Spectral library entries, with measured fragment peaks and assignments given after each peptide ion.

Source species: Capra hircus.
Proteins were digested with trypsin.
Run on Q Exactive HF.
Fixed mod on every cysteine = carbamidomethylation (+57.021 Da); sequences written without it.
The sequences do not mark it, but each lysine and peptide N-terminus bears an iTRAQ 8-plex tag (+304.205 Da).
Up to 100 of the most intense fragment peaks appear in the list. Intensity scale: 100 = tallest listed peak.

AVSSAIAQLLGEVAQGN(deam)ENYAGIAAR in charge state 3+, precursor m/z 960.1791
#1 101.07 (14%) imm Q
#2 102.06 (5%) imm E
#3 112.09 (3%) imm R-NH3
#4 136.08 (2%) imm Y
#5 143.12 (3%) internal LG-CO
#6 145.10 (4%)
#7 147.11 (5%)
#8 157.13 (2%) internal AI-CO
#9 158.09 (6%) y1-NH3
#10 159.08 (3%) internal SA
#11 171.11 (11%) internal LG
#12 175.12 (25%) y1
#13 183.08 (4%)
#14 185.13 (5%) internal AI
#15 186.09 (2%) internal QG
#16 187.07 (10%) internal GE
#17 199.18 (7%) internal LL-CO
#18 200.10 (28%) internal AQ
#19 201.18 (3%)
#20 203.18 (3%)
#21 214.15 (7%) internal QL-CO
#22 219.19 (3%)
#23 227.18 (5%) internal LL
#24 227.43 (4%)
#25 229.13 (3%) y2-NH3
#26 242.15 (7%) internal QL
#27 246.16 (12%) y2
#28 268.17 (6%)
#29 284.20 (3%) internal LLG
#30 286.14 (8%) internal GEV
#31 292.13 (2%) internal YAG
#32 300.16 (11%) internal LGE
#33 305.21 (5%) tag ion
#34 307.18 (11%)
#35 313.19 (12%) internal IAQ
#36 316.19 (6%)
#37 317.19 (25%) y3
#38 348.25 (2%) a1
#39 351.71 (34%)
#40 357.18 (3%) internal GEVA
#41 360.71 (23%)
#42 376.25 (26%) b1
#43 399.22 (3%) internal LGEV
#44 403.26 (2%)
#45 406.17 (2%) internal NYAG
#46 413.25 (3%) y4-NH3
#47 416.75 (2%)
#48 417.25 (51%)
#49 430.28 (3%) y4
#50 447.32 (3%) a2
#51 452.27 (3%)
#52 452.77 (57%)
#53 475.32 (30%) b2
#54 487.30 (19%) y5
#55 516.80 (12%)
#56 527.17 (2%)
#57 544.33 (3%) b3-H2O
#58 558.34 (15%) y6
#59 562.34 (11%) b3
#60 573.34 (25%)
#61 623.80 (3%) y12-H2O²⁺
#62 631.37 (12%) b4-H2O
#63 649.38 (15%) b4
#64 690.25 (3%)
#65 692.42 (6%) a5
#66 702.41 (16%) b5-H2O
#67 719.42 (4%)
#68 720.42 (100%) b5
#69 721.41 (40%) y7
#70 805.51 (3%) a6
#71 818.41 (3%) y8-NH3
#72 832.50 (3%)
#73 833.50 (70%) b6
#74 835.44 (16%) y8
#75 904.54 (41%) b7
#76 921.57 (9%)
#77 947.48 (3%)
#78 964.49 (37%) y9
#79 990.46 (3%)
#80 1004.60 (5%) a8
#81 1032.60 (60%) b8
#82 1034.59 (2%)
#83 1061.50 (3%) y10-H2O
#84 1062.49 (4%) y10-NH3
#85 1079.51 (15%) y10
#86 1119.51 (2%) y11-NH3
#87 1136.53 (42%) y11
#88 1145.68 (17%) b9
#89 1246.59 (3%) y12-H2O
#90 1247.59 (8%)
#91 1248.57 (4%)
#92 1258.77 (3%) b10
#93 1264.59 (10%) y12
#94 1300.59 (3%)
#95 1318.62 (2%) y13-NH3
#96 1335.63 (21%) y13
#97 1434.72 (7%) y14
#98 1620.76 (6%) y16
#99 1734.82 (2%)
#100 2885.90 (2%)
Certainty: confident, 99%

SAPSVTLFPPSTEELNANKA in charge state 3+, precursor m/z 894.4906
#1 101.07 (9%)
#2 110.07 (28%)
#3 126.06 (16%)
#4 129.10 (11%)
#5 136.08 (11%)
#6 138.05 (18%)
#7 139.09 (18%)
#8 141.09 (12%)
#9 141.10 (19%)
#10 145.10 (30%)
#11 147.11 (21%)
#12 149.12 (12%)
#13 157.10 (14%)
#14 159.10 (9%)
#15 163.11 (12%)
#16 167.08 (10%)
#17 175.12 (11%)
#18 185.09 (13%)
#19 187.14 (8%)
#20 188.63 (9%)
#21 195.11 (12%)
#22 201.18 (48%)
#23 203.18 (23%)
#24 204.09 (8%)
#25 205.19 (20%)
#26 219.19 (36%)
#27 221.19 (19%)
#28 223.20 (9%)
#29 227.42 (16%)
#30 231.10 (10%)
#31 268.13 (10%)
#32 282.15 (20%) internal PPS
#33 290.23 (8%)
#34 305.21 (23%) tag ion
#35 323.22 (13%)
#36 339.17 (9%)
#37 365.18 (15%)
#38 367.20 (25%)
#39 374.23 (16%)
#40 376.25 (20%)
#41 383.19 (9%) internal PPST
#42 392.24 (38%) b1
#43 415.24 (35%)
#44 424.24 (14%)
#45 435.28 (14%) a2
#46 445.27 (24%) b2-H2O
#47 451.32 (28%)
#48 463.28 (100%) b2
#49 476.35 (21%)
#50 494.23 (16%)
#51 512.23 (28%) internal PPSTE
#52 516.31 (11%)
#53 522.35 (20%) y2
#54 534.32 (40%)
#55 544.23 (13%) internal PSTEE
#56 565.36 (18%)
#57 613.28 (21%)
#58 619.36 (9%) y3-NH3
#59 629.35 (12%) b4-H2O
#60 636.40 (62%) y3
#61 641.27 (49%) internal PPSTEE
#62 647.36 (32%) b4
#63 700.40 (13%)
#64 707.43 (26%) y4
#65 718.41 (22%)
#66 726.36 (16%)
#67 746.44 (34%) b5
#68 750.43 (21%)
#69 752.41 (10%)
#70 754.36 (10%)
#71 763.37 (11%)
#72 781.38 (12%)
#73 787.92 (26%) y12²⁺
#74 803.46 (9%)
#75 817.48 (12%)
#76 821.47 (34%) y5
#77 829.47 (55%) b6-H2O
#78 846.49 (11%)
#79 847.48 (67%) b6
#80 900.50 (17%)
#81 918.51 (13%)
#82 932.57 (12%) a7
#83 934.57 (15%) y6
#84 942.55 (24%) b7-H2O
#85 960.56 (62%) b7
#86 992.57 (9%)
#87 1024.44 (8%)
#88 1063.61 (9%) y7
#89 1079.64 (23%) a8
#90 1107.63 (60%) b8
#91 1136.64 (8%)
#92 1150.68 (16%)
#93 1178.67 (10%)
#94 1192.65 (10%) y8
#95 1380.73 (10%) y10
#96 1389.70 (8%)
#97 1477.79 (18%) y11
#98 1478.76 (9%)
#99 1503.78 (12%)
#100 1574.85 (12%) y12
Certainty: confident, 99%

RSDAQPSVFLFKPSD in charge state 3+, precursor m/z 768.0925
#1 101.07 (12%) imm Q
#2 110.07 (41%)
#3 139.09 (18%)
#4 141.09 (16%)
#5 141.10 (16%)
#6 145.10 (27%)
#7 147.11 (23%)
#8 157.10 (25%)
#9 159.10 (22%)
#10 167.08 (18%)
#11 175.12 (23%)
#12 185.09 (20%)
#13 201.18 (41%)
#14 203.18 (37%)
#15 205.19 (16%)
#16 219.19 (37%)
#17 221.19 (16%)
#18 223.20 (13%)
#19 227.42 (33%)
#20 305.21 (29%)
#21 318.13 (29%) y3
#22 319.19 (12%)
#23 323.22 (19%)
#24 332.19 (30%) b3²⁺
#25 404.28 (14%)
#26 417.74 (31%)
#27 431.74 (65%) b5²⁺
#28 451.32 (16%)
#29 463.98 (12%)
#30 480.27 (21%) b6²⁺
#31 509.78 (29%)
#32 514.77 (61%) b7-H2O²⁺
#33 523.78 (100%) b7²⁺
#34 548.36 (14%)
#35 559.31 (22%)
#36 564.31 (31%) b8-H2O²⁺
#37 573.31 (27%) b8²⁺
#38 580.37 (14%)
#39 663.37 (30%) b3
#40 734.40 (16%) b4
#41 780.40 (15%)
#42 834.48 (19%) a5
#43 862.47 (57%) b5
#44 1028.53 (14%) b7-H2O
#45 1046.55 (19%) b7
#46 1117.62 (22%)
#47 1142.75 (15%)
#48 1264.71 (13%)
#49 1569.89 (18%)
Certainty: confident, 99%